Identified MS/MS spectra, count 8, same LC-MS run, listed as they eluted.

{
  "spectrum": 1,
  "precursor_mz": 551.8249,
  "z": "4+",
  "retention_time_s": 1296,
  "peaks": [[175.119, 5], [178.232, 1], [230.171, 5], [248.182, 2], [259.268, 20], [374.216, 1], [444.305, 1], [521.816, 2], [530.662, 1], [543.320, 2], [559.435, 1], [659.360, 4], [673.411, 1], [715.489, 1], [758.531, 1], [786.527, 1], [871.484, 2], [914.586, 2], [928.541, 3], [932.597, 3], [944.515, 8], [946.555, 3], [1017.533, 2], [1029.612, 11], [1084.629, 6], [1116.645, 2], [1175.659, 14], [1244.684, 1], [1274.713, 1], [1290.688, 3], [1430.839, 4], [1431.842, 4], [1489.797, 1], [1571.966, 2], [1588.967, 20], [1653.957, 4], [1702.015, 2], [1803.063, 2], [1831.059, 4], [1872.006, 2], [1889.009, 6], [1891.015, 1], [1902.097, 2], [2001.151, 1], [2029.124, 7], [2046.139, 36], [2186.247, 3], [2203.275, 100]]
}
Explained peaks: 175.119 y1 | 374.216 y3 | 1175.659 y8 | 1290.688 y9 | 1489.797 y11 | 715.489 b2 | 786.527 b3 | 914.586 b4 | 1029.612 b5 | 1116.645 b6 | 1702.015 b9 | 1831.059 b10 | 1902.097 b11 | 559.435 a1 | 758.531 a3 | 1803.063 a10 | 230.171 tag ion
Sequence: [TMT6plex]-K[TMT6plex]QAQDSVK[TMT6plex]EEAQR [0.90]
Theoretical neutral mass: 2203.2529 Da
Source protein: Small ribosomal subunit protein uS2 (rpsB, P21464)
Organism: Bacillus subtilis
Residues whose order the peaks leave open: K1-Q2, V7-E9

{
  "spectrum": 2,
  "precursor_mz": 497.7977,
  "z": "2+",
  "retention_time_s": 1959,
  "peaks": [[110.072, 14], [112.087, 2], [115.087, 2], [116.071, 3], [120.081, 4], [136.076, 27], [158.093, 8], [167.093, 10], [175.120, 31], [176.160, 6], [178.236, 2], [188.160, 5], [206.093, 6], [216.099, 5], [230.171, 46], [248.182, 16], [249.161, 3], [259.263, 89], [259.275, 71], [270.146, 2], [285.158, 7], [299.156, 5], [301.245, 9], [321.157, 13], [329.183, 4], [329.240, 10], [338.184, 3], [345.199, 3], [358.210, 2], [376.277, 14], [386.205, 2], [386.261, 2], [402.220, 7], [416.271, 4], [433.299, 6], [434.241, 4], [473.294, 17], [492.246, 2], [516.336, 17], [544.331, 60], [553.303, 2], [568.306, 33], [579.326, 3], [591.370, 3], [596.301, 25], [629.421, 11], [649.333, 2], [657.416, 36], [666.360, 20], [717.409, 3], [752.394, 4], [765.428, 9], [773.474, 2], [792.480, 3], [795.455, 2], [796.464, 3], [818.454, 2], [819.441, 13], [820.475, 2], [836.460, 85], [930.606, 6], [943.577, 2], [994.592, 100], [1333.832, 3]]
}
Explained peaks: 175.120 y1 | 338.184 y2 | 579.326 y5 | 666.360 y6 | 329.240 b1 | 416.271 b2 | 473.294 b3 | 544.331 b4 | 657.416 b5 | 820.475 b6 | 158.093 y1-NH3 | 321.157 y2-NH3 | 434.241 y3-NH3 | 649.333 y6-NH3 | 301.245 a1 | 516.336 a4 | 629.421 a5 | 792.480 a6 | 994.592 prec | 216.099 internal-SGA | 329.183 internal-SGAL | 112.087 immonium R-NH3 | 136.076 immonium Y | 230.171 tag ion
Sequence: [TMT6plex]-VSGALYR [0.99]
Theoretical neutral mass: 993.5810 Da
Source protein: Uncharacterized oxidoreductase YuxG (yuxG, P40747)
Organism: Bacillus subtilis
Residues whose order the peaks leave open: none

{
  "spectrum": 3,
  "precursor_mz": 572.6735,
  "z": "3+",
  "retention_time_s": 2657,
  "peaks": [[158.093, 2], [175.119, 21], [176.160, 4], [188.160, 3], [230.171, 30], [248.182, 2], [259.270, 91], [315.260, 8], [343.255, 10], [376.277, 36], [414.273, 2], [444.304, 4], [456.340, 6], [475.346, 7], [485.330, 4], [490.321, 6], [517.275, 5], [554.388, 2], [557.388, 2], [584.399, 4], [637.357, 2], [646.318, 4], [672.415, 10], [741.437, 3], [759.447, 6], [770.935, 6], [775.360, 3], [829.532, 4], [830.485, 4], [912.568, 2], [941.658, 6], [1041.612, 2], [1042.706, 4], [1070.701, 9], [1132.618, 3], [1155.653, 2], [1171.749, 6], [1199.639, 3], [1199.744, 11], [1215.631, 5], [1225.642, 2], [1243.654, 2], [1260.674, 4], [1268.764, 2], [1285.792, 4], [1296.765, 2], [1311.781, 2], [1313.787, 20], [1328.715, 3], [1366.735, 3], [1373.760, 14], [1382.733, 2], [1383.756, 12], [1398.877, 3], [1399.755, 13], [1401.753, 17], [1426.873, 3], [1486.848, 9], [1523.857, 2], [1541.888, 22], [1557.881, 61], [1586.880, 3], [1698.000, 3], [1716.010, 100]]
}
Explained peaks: 175.119 y1 | 517.275 y4 | 646.318 y5 | 775.360 y6 | 1132.618 y7 | 1260.674 y8 | 1373.760 y9 | 343.255 b1 | 456.340 b2 | 584.399 b3 | 941.658 b4 | 1070.701 b5 | 1199.744 b6 | 1313.787 b7 | 1426.873 b8 | 1541.888 b9 | 158.093 y1-NH3 | 1243.654 y8-NH3 | 1296.765 b7-NH3 | 315.260 a1 | 1042.706 a5 | 1171.749 a6 | 1285.792 a7 | 1398.877 a8 | 1716.010 prec | 230.171 tag ion
Sequence: [TMT6plex]-LLQK[TMT6plex]EENLDR [0.99]
Theoretical neutral mass: 1714.9983 Da
Source protein: Ribonuclease Y (rny, O31774)
Organism: Bacillus subtilis
Residues whose order the peaks leave open: none

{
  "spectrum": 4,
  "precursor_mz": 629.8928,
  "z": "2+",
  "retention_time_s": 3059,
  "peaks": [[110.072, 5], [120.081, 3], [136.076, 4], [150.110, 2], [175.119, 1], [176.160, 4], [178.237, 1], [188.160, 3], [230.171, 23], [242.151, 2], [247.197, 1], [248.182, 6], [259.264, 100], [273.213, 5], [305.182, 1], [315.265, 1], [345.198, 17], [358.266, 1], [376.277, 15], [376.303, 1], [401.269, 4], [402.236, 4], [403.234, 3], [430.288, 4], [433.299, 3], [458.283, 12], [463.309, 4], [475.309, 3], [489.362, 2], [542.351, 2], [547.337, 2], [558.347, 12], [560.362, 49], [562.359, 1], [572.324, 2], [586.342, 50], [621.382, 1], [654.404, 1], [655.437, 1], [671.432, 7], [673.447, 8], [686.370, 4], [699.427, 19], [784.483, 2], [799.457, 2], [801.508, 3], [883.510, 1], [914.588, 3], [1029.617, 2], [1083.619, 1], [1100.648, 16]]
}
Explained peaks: 376.277 y1 | 463.309 y2 | 560.362 y3 | 673.447 y4 | 801.508 y5 | 914.588 y6 | 345.198 b1 | 458.283 b2 | 586.342 b3 | 699.427 b4 | 883.510 b6 | 358.266 y1-H2O | 542.351 y3-H2O | 655.437 y4-H2O | 784.483 y5-NH3 | 430.288 a2 | 558.347 a3 | 671.432 a4 | 621.382 prec-NH3^2 | 242.151 internal-LQ | 230.171 tag ion
Sequence: [TMT6plex]-DLQIPSK[TMT6plex] [0.99]
Theoretical neutral mass: 1257.7698 Da
Source protein: UPF0702 transmembrane protein YetF (yetF, O31533)
Organism: Bacillus subtilis
Residues whose order the peaks leave open: none

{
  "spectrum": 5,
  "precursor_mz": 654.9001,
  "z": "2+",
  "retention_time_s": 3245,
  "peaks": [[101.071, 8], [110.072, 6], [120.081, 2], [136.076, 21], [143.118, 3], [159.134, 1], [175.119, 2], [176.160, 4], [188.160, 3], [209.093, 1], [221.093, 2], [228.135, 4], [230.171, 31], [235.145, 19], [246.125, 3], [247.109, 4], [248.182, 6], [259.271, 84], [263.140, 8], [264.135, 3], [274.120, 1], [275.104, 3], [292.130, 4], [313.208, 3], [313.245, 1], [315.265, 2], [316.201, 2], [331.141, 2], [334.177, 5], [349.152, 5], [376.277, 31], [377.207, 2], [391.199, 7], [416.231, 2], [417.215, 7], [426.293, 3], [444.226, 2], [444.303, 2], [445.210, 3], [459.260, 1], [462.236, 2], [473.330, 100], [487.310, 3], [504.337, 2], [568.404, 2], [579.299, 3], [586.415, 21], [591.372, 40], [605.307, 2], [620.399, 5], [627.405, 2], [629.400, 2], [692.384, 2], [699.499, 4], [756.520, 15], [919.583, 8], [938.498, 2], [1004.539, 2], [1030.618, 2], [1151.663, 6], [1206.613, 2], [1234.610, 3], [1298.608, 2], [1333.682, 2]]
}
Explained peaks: 376.277 y1 | 504.337 y2 | 579.299 b3 | 692.384 b4 | 487.310 y2-NH3 | 101.071 immonium Q | 136.076 immonium Y | 230.171 tag ion
Sequence: [TMT6plex]-YADLIQK[TMT6plex] [0.90]
Theoretical neutral mass: 1307.7855 Da
Source protein: Surfactin synthase subunit 3 (srfAC, Q08787)
Organism: Bacillus subtilis
Residues whose order the peaks leave open: Y1-D3

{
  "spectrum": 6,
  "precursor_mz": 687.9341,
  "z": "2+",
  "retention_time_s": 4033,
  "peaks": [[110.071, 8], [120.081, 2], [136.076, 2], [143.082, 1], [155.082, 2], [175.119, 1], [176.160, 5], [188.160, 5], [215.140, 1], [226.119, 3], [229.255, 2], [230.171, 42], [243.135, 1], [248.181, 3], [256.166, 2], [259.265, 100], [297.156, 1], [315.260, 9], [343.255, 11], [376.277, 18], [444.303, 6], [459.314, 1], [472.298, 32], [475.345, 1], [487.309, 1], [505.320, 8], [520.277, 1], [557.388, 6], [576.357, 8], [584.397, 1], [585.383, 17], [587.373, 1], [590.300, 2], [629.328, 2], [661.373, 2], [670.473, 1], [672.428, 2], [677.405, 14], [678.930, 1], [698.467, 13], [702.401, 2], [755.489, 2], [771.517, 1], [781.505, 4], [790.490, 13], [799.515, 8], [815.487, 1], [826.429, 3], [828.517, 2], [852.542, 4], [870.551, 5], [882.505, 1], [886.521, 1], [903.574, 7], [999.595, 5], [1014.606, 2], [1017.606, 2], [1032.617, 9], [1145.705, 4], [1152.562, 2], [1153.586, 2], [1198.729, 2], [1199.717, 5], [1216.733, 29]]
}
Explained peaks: 376.277 y1 | 505.320 y2 | 576.357 y3 | 677.405 y4 | 790.490 y5 | 903.574 y6 | 1032.617 y7 | 343.255 b1 | 472.298 b2 | 585.383 b3 | 698.467 b4 | 799.515 b5 | 870.551 b6 | 999.595 b7 | 487.309 y2-H2O | 1014.606 y7-H2O | 781.505 b5-H2O | 852.542 b6-H2O | 315.260 a1 | 444.303 a2 | 557.388 a3 | 670.473 a4 | 771.517 a5 | 678.930 prec-H2O^2 | 215.140 internal-LT | 243.135 internal-EI | 230.171 tag ion
Sequence: [TMT6plex]-LEILTAEK[TMT6plex] [0.99]
Theoretical neutral mass: 1373.8536 Da
Source protein: Probable superoxide dismutase [Fe] (sodF, O35023)
Organism: Bacillus subtilis
Residues whose order the peaks leave open: none

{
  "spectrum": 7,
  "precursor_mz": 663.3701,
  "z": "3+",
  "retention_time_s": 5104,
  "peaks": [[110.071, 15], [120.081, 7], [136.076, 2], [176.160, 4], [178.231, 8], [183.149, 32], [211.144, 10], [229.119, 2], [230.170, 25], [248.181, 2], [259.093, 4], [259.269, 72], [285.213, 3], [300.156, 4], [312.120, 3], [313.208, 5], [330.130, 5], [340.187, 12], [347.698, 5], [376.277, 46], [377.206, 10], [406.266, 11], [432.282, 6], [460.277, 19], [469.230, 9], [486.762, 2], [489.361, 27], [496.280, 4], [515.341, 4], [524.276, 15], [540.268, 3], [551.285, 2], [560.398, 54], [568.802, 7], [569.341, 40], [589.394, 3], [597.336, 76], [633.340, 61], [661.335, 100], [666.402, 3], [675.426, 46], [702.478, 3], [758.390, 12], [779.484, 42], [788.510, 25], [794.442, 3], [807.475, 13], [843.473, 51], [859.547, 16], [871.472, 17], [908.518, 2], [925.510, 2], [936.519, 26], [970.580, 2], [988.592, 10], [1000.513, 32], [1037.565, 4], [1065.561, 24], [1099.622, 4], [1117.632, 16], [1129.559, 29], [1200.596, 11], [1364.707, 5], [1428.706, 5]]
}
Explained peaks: 376.277 y1 | 489.361 y2 | 560.398 y3 | 675.426 y4 | 788.510 y5 | 859.547 y6 | 988.592 y7 | 1117.632 y8 | 377.206 b1 | 524.276 b2 | 661.335 b3 | 758.390 b4 | 871.472 b5 | 1000.513 b6 | 1129.559 b7 | 1200.596 b8 | 1428.706 b10 | 970.580 y7-H2O | 1099.622 y8-H2O | 460.277 b2-CH4SO | 597.336 b3-CH4SO | 807.475 b5-CH4SO | 936.519 b6-CH4SO | 1065.561 b7-CH4SO | 1364.707 b10-CH4SO | 496.280 a2 | 633.340 a3 | 843.473 a5 | 183.149 internal-PI-CO | 211.144 internal-PI | 229.119 internal-LD | 259.093 internal-EE | 300.156 internal-ALD | 312.120 internal-EEA-H2O | 330.130 internal-EEA | 340.187 internal-PIE | 469.230 internal-PIEE | 540.268 internal-PIEEA | 110.071 immonium H | 120.081 immonium F | 230.170 tag ion
Sequence: [TMT6plex]-M[Oxidation]FHPIEEALDALK[TMT6plex] [0.99]
Theoretical neutral mass: 1987.0854 Da
Source protein: Riboflavin biosynthesis protein RibBA (ribBA, P17620)
Organism: Bacillus subtilis
Residues whose order the peaks leave open: none

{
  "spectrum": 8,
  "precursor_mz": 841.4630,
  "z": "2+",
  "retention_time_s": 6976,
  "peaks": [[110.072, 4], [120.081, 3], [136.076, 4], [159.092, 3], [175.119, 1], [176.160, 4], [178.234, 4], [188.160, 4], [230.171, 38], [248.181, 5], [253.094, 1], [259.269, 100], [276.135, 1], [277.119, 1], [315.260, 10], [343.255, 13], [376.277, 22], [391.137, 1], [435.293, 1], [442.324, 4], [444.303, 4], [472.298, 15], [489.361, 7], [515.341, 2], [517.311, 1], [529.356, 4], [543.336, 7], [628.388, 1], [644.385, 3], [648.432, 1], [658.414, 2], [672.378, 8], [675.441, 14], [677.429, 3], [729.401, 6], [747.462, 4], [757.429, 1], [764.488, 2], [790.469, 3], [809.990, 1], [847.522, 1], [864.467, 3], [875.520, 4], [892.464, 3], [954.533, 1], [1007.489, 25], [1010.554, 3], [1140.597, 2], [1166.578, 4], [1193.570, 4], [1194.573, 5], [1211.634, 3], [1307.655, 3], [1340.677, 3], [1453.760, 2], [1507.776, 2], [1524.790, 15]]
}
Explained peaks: 376.277 y1 | 489.361 y2 | 675.441 y3 | 790.469 y4 | 1010.554 y6 | 343.255 b1 | 472.298 b2 | 543.336 b3 | 672.378 b4 | 729.401 b5 | 892.464 b6 | 1007.489 b7 | 1193.570 b8 | 658.414 y3-NH3 | 315.260 a1 | 444.303 a2 | 515.341 a3 | 644.385 a4 | 864.467 a6 | 136.076 immonium Y | 159.092 immonium W | 230.171 tag ion | 1194.573 b8 13C
Sequence: [TMT6plex]-LEAEGYDWIK[TMT6plex] [0.99]
Theoretical neutral mass: 1680.9129 Da
Source protein: Vegetative protein 296 (sufC, P80866)
Organism: Bacillus subtilis
Residues whose order the peaks leave open: none

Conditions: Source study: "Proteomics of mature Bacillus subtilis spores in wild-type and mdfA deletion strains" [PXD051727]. The specimen is from Bacillus subtilis PY79. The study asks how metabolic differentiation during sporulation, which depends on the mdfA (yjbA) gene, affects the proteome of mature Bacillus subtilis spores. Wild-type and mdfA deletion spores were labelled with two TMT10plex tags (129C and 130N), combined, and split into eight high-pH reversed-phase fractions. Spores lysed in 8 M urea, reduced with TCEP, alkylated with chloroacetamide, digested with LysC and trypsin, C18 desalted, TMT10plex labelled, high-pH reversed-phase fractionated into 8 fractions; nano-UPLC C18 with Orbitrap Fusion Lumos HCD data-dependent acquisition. Sample details: strain: PY79; material: mature spores; extract: high pH reversed-phase peptide fraction; fraction: 4. The protein sample was treated with trypsin for digestion.